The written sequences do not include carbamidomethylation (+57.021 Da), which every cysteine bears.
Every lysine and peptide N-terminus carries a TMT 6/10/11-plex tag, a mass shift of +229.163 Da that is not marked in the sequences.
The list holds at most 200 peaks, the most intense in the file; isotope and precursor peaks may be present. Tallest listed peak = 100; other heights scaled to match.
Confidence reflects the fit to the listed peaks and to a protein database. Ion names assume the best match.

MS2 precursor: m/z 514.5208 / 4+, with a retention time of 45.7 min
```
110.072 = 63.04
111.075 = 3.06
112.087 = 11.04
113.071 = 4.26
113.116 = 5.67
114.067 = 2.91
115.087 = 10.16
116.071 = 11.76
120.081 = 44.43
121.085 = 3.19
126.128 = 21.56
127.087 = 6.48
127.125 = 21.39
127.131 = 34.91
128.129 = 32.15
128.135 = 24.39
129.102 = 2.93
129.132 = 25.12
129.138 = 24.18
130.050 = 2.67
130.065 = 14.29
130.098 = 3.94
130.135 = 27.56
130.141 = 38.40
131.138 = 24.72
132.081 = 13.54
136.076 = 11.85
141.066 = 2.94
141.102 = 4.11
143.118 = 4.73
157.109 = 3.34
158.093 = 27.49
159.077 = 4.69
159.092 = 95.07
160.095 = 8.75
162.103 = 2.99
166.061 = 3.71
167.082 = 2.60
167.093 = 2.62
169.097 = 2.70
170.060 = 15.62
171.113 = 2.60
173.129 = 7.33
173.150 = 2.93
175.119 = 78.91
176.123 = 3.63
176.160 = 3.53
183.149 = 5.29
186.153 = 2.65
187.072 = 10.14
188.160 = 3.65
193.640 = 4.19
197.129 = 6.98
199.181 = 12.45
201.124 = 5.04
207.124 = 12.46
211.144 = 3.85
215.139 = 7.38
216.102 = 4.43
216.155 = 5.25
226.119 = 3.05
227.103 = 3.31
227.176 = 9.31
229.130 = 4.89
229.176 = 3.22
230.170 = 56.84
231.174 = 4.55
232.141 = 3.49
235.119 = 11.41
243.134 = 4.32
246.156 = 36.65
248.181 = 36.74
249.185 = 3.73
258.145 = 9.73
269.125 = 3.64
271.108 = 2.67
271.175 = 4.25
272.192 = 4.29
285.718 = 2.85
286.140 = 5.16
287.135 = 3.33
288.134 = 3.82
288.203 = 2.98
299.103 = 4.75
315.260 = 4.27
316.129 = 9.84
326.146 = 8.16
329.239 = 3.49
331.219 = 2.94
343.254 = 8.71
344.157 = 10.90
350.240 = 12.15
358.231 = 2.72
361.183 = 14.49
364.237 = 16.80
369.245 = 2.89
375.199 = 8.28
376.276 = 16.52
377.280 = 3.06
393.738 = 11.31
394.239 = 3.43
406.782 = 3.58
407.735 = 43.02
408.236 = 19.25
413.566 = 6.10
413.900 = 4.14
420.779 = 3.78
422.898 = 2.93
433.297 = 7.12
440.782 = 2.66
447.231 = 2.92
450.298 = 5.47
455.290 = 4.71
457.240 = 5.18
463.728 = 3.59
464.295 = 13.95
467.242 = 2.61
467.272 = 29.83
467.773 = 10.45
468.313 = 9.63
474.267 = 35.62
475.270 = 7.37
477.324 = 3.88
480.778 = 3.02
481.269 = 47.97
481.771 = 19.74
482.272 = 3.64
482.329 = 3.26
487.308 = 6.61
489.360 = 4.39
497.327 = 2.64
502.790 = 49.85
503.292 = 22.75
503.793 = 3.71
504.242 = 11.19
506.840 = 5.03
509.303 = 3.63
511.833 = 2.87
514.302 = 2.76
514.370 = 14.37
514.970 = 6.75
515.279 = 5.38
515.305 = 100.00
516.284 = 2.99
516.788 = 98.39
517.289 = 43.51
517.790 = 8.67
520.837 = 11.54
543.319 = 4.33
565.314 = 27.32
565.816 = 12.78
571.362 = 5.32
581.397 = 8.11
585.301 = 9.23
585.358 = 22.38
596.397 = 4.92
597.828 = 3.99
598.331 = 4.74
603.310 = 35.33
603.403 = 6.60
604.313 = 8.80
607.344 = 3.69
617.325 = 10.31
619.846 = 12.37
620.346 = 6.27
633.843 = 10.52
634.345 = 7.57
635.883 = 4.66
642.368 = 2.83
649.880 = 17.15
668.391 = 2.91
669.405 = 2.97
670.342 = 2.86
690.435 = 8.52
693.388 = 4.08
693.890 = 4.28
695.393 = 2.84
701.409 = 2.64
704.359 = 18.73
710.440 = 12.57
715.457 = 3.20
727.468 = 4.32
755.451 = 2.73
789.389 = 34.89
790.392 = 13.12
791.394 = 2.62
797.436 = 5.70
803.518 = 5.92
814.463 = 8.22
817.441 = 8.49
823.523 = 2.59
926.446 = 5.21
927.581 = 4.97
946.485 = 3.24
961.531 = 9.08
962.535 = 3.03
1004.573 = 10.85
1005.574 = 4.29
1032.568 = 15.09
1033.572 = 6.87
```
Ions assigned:
110.07	imm(H)
111.08	imm(H) 13C
112.09	imm(R-NH3)
120.08	imm(F)
121.09	imm(F) 13C
126.13	reporter
127.13	reporter
127.13	reporter
128.13	reporter
128.14	reporter
129.13	reporter
129.14	reporter
130.14	reporter
130.14	reporter
131.14	reporter
141.10	int AP-CO
143.12	int IG-CO
157.11	y1-H2O+
158.09	y1-NH3+
159.08	int EG-CO
159.09	imm(W)
160.10	imm(W) 13C
169.10	int AP
171.11	int IG
175.12	y1+
176.12	y1+ 13C
187.07	int EG
207.12	int PH-CO
215.14	int EI-CO
230.17	cleaved tag
231.17	cleaved tag 13C
235.12	int PH
243.13	int EI
287.14	y2-NH3+
288.13	int WE-CO
315.26	a1+
316.13	int WE
343.25	b1+
344.16	y3-NH3+
361.18	y3+
407.74	b5++
408.24	b5++ 13C
422.90	b9+++
457.24	y4-NH3+
463.73	y7++
474.27	y4+
475.27	y4+ 13C
481.27	b6++
481.77	b6++ 13C
482.27	b6++ 13C2
482.33	b2-NH3+
516.79	b7++
517.29	b7++ 13C
517.79	b7++ 13C2
565.31	b8++
565.82	b8++ 13C
585.30	y5-H2O+
603.31	y5+
604.31	y5+ 13C
633.84	b9++
634.35	b9++ 13C
668.39	b4-NH3+
789.39	y6+
790.39	y6+ 13C
791.39	y6+ 13C2
797.44	b5-NH3+
814.46	b5+
926.45	y7+
961.53	b6+
962.54	b6+ 13C
1004.57	a7+
1005.57	a7+ 13C
1032.57	b7+
1033.57	b7+ 13C
Putative IDs:
1. IREGEFAPHWEIGER (confidence 99%)
Theoretical neutral mass: 2054.0537 Da
Precursor mass error: +0.2 ppm
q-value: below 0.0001
Precursor neutral mass: 2054.054 Da
Probable co-eluting peptide: RVLELSLEEAR [z=3] - y2+ 246.16, y3+ 375.20, y4+ 504.24, y5+ 617.33, y6+ 704.36, b4+ 727.47, y7+ 817.44, b6+ 927.58, y8+ 946.49

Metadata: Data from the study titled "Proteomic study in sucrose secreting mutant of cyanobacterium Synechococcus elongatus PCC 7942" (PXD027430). The sample originates from Synechococcus elongatus PCC 7942 = FACHB-805. Recorded for this sample: strain: PCC 7942. Peptides were generated by digestion with trypsin. MS instrument: Q Exactive HF.